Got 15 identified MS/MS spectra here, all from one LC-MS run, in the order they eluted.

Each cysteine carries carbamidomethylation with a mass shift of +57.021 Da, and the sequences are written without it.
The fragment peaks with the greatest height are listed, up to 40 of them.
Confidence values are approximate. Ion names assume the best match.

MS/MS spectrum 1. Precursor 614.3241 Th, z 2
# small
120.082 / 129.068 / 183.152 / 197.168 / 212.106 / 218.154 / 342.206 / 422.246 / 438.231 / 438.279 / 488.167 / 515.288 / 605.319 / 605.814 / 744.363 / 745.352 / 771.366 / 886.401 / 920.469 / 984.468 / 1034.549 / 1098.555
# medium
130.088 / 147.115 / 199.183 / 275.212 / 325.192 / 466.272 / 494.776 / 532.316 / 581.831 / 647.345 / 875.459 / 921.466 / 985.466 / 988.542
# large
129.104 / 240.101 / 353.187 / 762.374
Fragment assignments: 147.12 -> y1 +K | 275.21 -> y2 +K | 532.32 -> y4 +QE | 647.35 -> y5 +D | 762.37 -> y6 +D | 875.46 -> y7 +I | 438.23 -> y7 2+ | 988.54 -> y8 +L | 494.78 -> y8 2+ | 240.10 -> b2 +(-17.03)-QQ | 353.19 -> b3 +L | 466.27 -> b4 +I | 129.10 -> y1-H2O | 130.09 -> y1-NH3 | 515.29 -> y4-NH3 | 744.36 -> y6-H2O | 745.35 -> y6-NH3 | 212.11 -> a2 | 325.19 -> a3 | 438.28 -> a4 | 605.32 -> precursor-H2O 2+ | 605.81 -> precursor-NH3 2+ | 342.21 -> internal-LID | 488.17 -> internal-DDQE
Rank 1: (-17.03)-QQLIDDQEKK 0.99
Bonds covered: 7 of 9
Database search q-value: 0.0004
Protein match: Ribonuclease Y (rny, A0AAW8RCZ2)

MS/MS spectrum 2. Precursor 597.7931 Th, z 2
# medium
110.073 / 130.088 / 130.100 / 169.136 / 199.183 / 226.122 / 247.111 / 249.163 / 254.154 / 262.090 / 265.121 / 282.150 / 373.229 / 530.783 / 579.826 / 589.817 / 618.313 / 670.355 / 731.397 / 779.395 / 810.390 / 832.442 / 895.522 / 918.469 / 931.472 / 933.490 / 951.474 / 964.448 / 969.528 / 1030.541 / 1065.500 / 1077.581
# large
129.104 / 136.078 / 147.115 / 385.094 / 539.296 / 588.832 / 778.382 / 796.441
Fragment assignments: 373.23 -> y3 +TPR | 618.31 -> y5 +NM | 731.40 -> y6 +I | 832.44 -> y7 +T | 933.49 -> y8 +T | 262.09 -> b2 +M(+15.99)N
Rank 1: M(+15.99)NTTINMTPR 0.90
Bonds covered: 5 of 9
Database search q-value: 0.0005
Protein match: ATP-dependent protease ATPase subunit HslU (hslU, A0AAW8RD43)

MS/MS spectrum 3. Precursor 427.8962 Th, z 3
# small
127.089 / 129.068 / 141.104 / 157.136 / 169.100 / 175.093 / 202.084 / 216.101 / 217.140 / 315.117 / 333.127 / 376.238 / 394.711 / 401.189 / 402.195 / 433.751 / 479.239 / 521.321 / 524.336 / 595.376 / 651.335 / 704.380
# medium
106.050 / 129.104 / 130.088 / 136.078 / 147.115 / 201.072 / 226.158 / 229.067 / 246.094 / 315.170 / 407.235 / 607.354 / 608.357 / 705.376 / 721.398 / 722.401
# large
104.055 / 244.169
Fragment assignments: 524.34 -> y4 | 595.38 -> y5 +A | 376.24 -> y7 2+ +GV | 433.75 -> y8 2+ +D | 216.10 -> b2 +TN
Rank 1: TNAEDGVAHVIR 0.90
Bonds covered: 5 of 11
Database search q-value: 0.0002
Protein match: Sugar-phosphatase (CKN69_08845, A0A7Z8CZP3)
Probably mixed in: MNSLYPK/2 at m/z 426.72, with 147.12 -> y1 | 244.17 -> y2 | 246.09 -> b2 | 333.13 -> b3 | 407.24 -> y3 | 607.35 -> y5 | 721.40 -> y6

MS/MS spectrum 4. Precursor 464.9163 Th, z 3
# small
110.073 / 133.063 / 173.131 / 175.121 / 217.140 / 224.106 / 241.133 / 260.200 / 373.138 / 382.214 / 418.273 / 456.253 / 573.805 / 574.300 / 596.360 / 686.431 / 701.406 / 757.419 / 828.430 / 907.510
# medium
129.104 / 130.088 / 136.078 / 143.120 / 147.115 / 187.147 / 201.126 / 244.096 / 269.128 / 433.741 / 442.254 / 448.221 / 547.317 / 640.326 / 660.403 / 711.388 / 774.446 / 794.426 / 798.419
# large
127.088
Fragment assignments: 147.12 -> y1 +K | 794.43 -> y6 | 907.51 -> y7 +I | 640.33 -> y10 2+ +DQE | 130.09 -> y1-NH3 | 573.81 -> y9-H2O 2+ | 574.30 -> y9-NH3 2+ | 201.13 -> a2
Rank 1: IDQEITDRFQK 0.90
Bonds covered: 4 of 10
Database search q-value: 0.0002

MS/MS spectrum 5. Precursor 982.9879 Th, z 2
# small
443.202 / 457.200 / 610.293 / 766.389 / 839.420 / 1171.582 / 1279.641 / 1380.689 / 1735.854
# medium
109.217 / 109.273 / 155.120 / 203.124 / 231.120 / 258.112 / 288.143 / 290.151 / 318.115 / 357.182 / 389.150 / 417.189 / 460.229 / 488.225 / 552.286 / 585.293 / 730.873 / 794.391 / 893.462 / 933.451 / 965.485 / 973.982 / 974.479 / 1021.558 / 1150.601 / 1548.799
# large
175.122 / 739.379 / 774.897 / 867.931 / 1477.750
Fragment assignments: 175.12 -> y1 +R | 290.15 -> y2 +D | 552.29 -> y4 +YV | 794.39 -> y6 +NQ | 893.46 -> y7 +V | 1021.56 -> y8 +K | 1150.60 -> y9 +E | 1279.64 -> y10 +E | 1380.69 -> y11 +T | 1477.75 -> y12 +P | 739.38 -> y12 2+ | 1548.80 -> y13 +A | 774.90 -> y13 2+ | 839.42 -> y14 2+ +E | 867.93 -> y15 2+ +G | 933.45 -> y16 2+ +M | 231.12 -> b2 +VM | 288.14 -> b3 +G | 417.19 -> b4 +E | 488.23 -> b5 +A | 1171.58 -> b11 | 766.39 -> y13-NH3 2+ | 203.12 -> a2 | 460.23 -> a5 | 973.98 -> precursor-H2O 2+ | 974.48 -> precursor-NH3 2+ | 258.11 -> internal-GEA | 318.12 -> internal-MGE | 457.20 -> internal-PTEE | 585.29 -> internal-PTEEK
Rank 1: VMGEAPTEEKVNQYVDR 0.99
Bonds covered: 14 of 16
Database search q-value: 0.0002
Protein match: Phosphoglucosamine mutase (glmM, A0A2R7ZWE5)

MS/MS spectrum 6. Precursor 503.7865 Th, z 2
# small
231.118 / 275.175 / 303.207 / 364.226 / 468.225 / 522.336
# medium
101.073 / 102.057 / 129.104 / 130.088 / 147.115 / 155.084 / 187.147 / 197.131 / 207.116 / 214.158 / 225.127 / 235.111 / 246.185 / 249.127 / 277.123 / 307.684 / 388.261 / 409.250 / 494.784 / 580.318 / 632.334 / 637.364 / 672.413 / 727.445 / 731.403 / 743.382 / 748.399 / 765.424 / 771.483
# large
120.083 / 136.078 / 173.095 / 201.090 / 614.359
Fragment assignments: 147.12 -> y1 +K | 246.19 -> y2 +V | 409.25 -> y3 +Y | 522.34 -> y4 +L | 637.36 -> y5 +D | 765.42 -> y6 +Q | 129.10 -> y1-H2O | 130.09 -> y1-NH3 | 748.40 -> y6-NH3 | 225.13 -> b2-NH3 | 580.32 -> b5-H2O | 743.38 -> b6-H2O | 101.07 -> a1 | 214.16 -> a2 | 494.78 -> precursor-H2O 2+ | 136.08 -> Imm-Y
Rank 1: QLQDLYVK 0.90
Bonds covered: 6 of 7
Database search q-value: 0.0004
Protein match: D-alanine aminotransferase (dat, A0A7Z8CYZ4)

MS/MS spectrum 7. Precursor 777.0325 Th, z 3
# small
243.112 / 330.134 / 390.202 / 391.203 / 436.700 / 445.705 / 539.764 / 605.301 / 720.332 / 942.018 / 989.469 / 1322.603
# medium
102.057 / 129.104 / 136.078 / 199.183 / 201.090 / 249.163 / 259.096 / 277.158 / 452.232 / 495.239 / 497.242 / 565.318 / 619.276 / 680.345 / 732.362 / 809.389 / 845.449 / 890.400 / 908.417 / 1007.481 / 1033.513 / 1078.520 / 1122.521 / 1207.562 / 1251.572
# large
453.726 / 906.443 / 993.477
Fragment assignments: 452.23 -> y3 +NYR | 565.32 -> y4 +L | 680.35 -> y5 +D | 809.39 -> y6 +E | 906.44 -> y7 +P | 453.73 -> y7 2+ | 993.48 -> y8 +S | 497.24 -> y8 2+ | 1122.52 -> y9 +E | 1251.57 -> y10 +E | 1322.60 -> y11 +A | 391.20 -> b3 +KFD | 605.30 -> b5 +DV | 720.33 -> b6 +D | 908.42 -> b8 +TS | 1007.48 -> b9 +V | 1078.52 -> b10 +A | 539.76 -> b10 2+ | 1207.56 -> b11 +E | 890.40 -> b8-H2O | 445.71 -> b8-H2O 2+ | 989.47 -> b9-H2O | 495.24 -> b9-H2O 2+ | 201.09 -> internal-AE | 259.10 -> internal-EE | 330.13 -> internal-DDV | 102.06 -> Imm-E | 136.08 -> Imm-Y
Rank 1: KFDDVDTSVAEESPEDLNYR 0.99
Bonds covered: 13 of 19
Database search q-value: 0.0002

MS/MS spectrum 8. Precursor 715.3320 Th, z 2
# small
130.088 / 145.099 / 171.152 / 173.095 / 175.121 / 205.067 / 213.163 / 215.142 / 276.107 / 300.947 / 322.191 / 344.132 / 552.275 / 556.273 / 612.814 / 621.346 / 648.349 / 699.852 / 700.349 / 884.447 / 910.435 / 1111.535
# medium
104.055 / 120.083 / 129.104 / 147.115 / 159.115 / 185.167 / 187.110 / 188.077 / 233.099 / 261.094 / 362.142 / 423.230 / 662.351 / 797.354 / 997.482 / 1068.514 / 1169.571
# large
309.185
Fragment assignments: 147.12 -> y1 +K | 423.23 -> y3 +FE | 552.28 -> y4 +E | 797.35 -> y6 +NM | 910.44 -> y7 +L | 997.48 -> y8 +S | 1068.51 -> y9 +A | 1169.57 -> y10 +T | 261.09 -> b2 +ME | 362.14 -> b3 +T | 129.10 -> y1-H2O | 130.09 -> y1-NH3 | 344.13 -> b3-H2O | 233.10 -> a2 | 145.10 -> internal-TA-CO | 173.10 -> internal-TA | 104.06 -> Imm-M | 120.08 -> Imm-F
Rank 1: METASLNMEFEK 0.99
Bonds covered: 8 of 11
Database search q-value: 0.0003
Protein match: UvrABC system protein C (uvrC, A0A2R8A1T7)

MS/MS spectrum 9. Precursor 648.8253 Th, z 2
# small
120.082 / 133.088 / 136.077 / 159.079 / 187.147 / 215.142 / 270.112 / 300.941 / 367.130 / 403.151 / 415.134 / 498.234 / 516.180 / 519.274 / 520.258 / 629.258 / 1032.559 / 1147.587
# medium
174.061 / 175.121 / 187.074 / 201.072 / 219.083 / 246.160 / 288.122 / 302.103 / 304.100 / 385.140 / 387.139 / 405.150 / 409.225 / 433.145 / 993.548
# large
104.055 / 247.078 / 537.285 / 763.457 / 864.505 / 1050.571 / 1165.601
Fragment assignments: 175.12 -> y1 +R | 246.16 -> y2 +A | 409.23 -> y3 +Y | 537.29 -> y4 +Q | 763.46 -> y6 +LL | 864.51 -> y7 +T | 993.55 -> y8 +E | 1050.57 -> y9 +G | 1165.60 -> y10 +D | 247.08 -> b2 +MD | 304.10 -> b3 +G | 433.15 -> b4 +E | 519.27 -> y4-H2O | 520.26 -> y4-NH3 | 1032.56 -> y9-H2O | 1147.59 -> y10-H2O | 415.13 -> b4-H2O | 516.18 -> b5-H2O | 219.08 -> a2 | 405.15 -> a4 | 159.08 -> internal-GE-CO | 187.07 -> internal-GE | 187.15 -> internal-TL-CO | 215.14 -> internal-TL | 270.11 -> internal-GET-H2O | 288.12 -> internal-GET | 302.10 -> internal-DGE | 403.15 -> internal-DGET | 104.06 -> Imm-M | 136.08 -> Imm-Y
Rank 1: MDGETLLQYAR 0.99
Bonds covered: 9 of 10
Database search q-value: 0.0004

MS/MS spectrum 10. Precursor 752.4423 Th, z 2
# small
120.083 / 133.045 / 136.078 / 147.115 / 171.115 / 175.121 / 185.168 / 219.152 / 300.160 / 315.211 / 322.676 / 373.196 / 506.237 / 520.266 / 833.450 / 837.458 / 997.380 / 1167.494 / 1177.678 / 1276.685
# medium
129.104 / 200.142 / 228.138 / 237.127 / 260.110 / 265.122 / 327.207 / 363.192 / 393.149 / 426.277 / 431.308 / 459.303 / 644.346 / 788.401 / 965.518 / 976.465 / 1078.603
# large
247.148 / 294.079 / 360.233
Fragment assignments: 147.12 -> y1 +K | 837.46 -> y9 | 965.52 -> y11 +GA | 1078.60 -> y12 +I | 1177.68 -> y13 +V | 228.14 -> b2 +NI | 327.21 -> b3 +V | 426.28 -> b4 +V | 129.10 -> y1-H2O | 200.14 -> a2 | 136.08 -> Imm-Y
Rank 1: NIVVIGAGYAGVAATK 0.90
Bonds covered: 6 of 15
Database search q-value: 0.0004

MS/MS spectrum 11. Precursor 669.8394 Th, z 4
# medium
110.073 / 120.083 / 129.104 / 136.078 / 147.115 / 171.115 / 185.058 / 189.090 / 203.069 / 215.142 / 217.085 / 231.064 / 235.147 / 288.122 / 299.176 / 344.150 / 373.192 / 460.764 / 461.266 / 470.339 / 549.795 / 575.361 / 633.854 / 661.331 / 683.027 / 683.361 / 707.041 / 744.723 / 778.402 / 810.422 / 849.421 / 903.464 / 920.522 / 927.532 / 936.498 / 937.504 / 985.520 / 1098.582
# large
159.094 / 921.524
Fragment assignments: 575.36 -> y5 | 985.52 -> y9 | 633.85 -> y12 2+ +PAI | 810.42 -> y15 2+ +HDT | 903.46 -> y16 2+ +W | 683.03 -> y19 3+ +GAI | 744.72 -> y21 3+ +NA | 778.40 -> y22 3+ +T | 231.06 -> b2 +DD | 344.15 -> b3 +L | 203.07 -> a2 | 110.07 -> Imm-H | 159.09 -> Imm-W | 683.36 -> y19 3+ isotope
Rank 1: DDLTNAGAIWHDTPAITDGHIISSR 0.90
Bonds covered: 9 of 24
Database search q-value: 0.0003
Protein match: Protease (CKN69_10100, A0A5F0MC28)

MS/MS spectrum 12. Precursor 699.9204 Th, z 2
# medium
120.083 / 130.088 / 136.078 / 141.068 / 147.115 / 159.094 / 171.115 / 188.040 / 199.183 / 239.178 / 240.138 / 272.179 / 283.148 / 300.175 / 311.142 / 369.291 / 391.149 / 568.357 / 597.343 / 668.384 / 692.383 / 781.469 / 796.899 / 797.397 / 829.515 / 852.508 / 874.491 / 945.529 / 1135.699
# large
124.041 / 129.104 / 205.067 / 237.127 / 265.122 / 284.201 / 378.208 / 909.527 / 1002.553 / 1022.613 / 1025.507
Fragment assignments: 147.12 -> y1 +K | 874.49 -> y9 | 945.53 -> y10 +A | 1002.55 -> y11 +G | 171.12 -> b2 +IG | 284.20 -> b3 +L | 129.10 -> y1-H2O | 130.09 -> y1-NH3
Rank 1: IGLIGAGQMGGALLK 0.90
Bonds covered: 6 of 14
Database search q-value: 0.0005
Protein match: Pyrroline-5-carboxylate reductase (proC, A0AAW8RBQ0)

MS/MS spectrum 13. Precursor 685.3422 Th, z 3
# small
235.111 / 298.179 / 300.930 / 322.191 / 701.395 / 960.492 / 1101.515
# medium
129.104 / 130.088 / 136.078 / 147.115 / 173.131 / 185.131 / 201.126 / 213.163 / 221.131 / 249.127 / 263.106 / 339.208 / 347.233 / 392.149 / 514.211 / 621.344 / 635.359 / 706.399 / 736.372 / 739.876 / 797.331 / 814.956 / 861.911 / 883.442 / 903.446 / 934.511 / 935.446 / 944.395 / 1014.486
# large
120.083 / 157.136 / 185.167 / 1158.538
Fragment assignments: 147.12 -> y1 +K | 347.23 -> y3 +SL | 960.49 -> y8 | 739.88 -> y12 2+ | 861.91 -> y14 2+ +DE | 935.45 -> y15 2+ +F | 185.13 -> b2 +AI | 129.10 -> y1-H2O | 130.09 -> y1-NH3 | 903.45 -> y15-CH4SO 2+ | 157.14 -> a2 | 392.15 -> internal-FDE | 120.08 -> Imm-F
Rank 1: AIFDEFEELTM(+15.99)HEVSLK 0.90
Bonds covered: 6 of 16
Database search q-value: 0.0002
Protein match: Uncharacterized protein (CKN69_07385, A0A2R8A3B3)
Probably mixed in: VLGSMFDGIEFR/2 at m/z 685.85, with 213.16 -> b2 | 322.19 -> y2 | 621.34 -> y5 | 736.37 -> y6 | 883.44 -> y7 | 1014.49 -> y8 | 1101.52 -> y9 | 1158.54 -> y10

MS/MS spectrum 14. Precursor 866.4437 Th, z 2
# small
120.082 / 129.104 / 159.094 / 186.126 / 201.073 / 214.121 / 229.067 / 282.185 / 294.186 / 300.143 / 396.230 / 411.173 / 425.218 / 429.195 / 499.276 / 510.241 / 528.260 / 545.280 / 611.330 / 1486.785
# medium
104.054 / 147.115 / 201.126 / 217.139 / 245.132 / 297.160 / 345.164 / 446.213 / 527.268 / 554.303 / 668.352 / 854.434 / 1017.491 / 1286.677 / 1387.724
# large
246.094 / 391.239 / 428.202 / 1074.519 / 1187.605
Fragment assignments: 147.12 -> y1 +K | 294.19 -> y2 +F | 391.24 -> y3 +P | 554.30 -> y4 +Y | 611.33 -> y5 +G | 668.35 -> y6 +G | 854.43 -> y7 +W | 1017.49 -> y8 +Y | 1074.52 -> y9 +G | 1187.61 -> y10 +L | 1286.68 -> y11 +V | 1387.72 -> y12 +T | 1486.79 -> y13 +V | 246.09 -> b2 +MN | 345.16 -> b3 +V | 446.21 -> b4 +T | 545.28 -> b5 +V | 129.10 -> y1-H2O | 229.07 -> b2-NH3 | 428.20 -> b4-H2O | 527.27 -> b5-H2O | 528.26 -> b5-NH3 | 186.13 -> internal-NV-CO | 201.13 -> internal-VT | 214.12 -> internal-NV | 245.13 -> internal-PF | 104.05 -> Imm-M | 120.08 -> Imm-F | 159.09 -> Imm-W
Rank 1: MNVTVLGYWGGYPFK 0.99
Bonds covered: 13 of 14
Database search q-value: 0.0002
Protein match: MBL fold metallo-hydrolase (CKN69_08195, A0A2R7ZZD3)

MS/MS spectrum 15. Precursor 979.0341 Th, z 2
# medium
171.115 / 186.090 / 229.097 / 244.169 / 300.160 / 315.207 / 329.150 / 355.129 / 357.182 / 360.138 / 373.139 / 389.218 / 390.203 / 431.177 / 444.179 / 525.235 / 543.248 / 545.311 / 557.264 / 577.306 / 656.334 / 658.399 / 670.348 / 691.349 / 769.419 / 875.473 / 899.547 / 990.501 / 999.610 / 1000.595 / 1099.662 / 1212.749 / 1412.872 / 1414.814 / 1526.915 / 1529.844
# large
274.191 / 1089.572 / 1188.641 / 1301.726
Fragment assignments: 244.17 -> y2 +PK | 315.21 -> y3 +A | 577.31 -> y5 +FD | 691.35 -> y6 +N | 875.47 -> y8 +AL | 990.50 -> y9 +D | 1089.57 -> y10 +V | 1188.64 -> y11 +V | 1301.73 -> y12 +I | 1414.81 -> y13 +L | 1529.84 -> y14 +D | 171.12 -> b2 +VA | 300.16 -> b3 +E | 543.25 -> b5 +QD | 656.33 -> b6 +L | 769.42 -> b7 +I | 525.24 -> b5-H2O | 329.15 -> internal-AEQ | 355.13 -> internal-EQD-H2O | 357.18 -> internal-QDL | 373.14 -> internal-EQD | 444.18 -> internal-AEQD
Rank 1: VAEQDLIVVDALNFDAPK 0.99
Bonds covered: 13 of 17
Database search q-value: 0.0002
Protein match: Large ribosomal subunit protein uL4 (rplD, A0A2R7ZTU5)

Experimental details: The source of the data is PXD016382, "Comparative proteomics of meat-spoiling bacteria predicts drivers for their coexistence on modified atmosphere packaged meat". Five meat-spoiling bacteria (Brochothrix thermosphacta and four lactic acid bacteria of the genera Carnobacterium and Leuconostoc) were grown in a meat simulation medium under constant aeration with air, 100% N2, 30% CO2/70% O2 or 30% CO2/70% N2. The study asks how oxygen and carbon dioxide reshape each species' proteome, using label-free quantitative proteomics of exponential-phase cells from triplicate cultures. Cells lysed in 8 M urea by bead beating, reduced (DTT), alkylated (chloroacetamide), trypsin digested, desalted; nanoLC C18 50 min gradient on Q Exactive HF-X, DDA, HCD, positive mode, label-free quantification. Conditions of this sample: material: bacterial cells; medium: meat simulation medium; time: exponential growth phase. Proteins were subjected to digestion with trypsin. Instrument used: Q Exactive HF-X. Fragmentation used: HCD.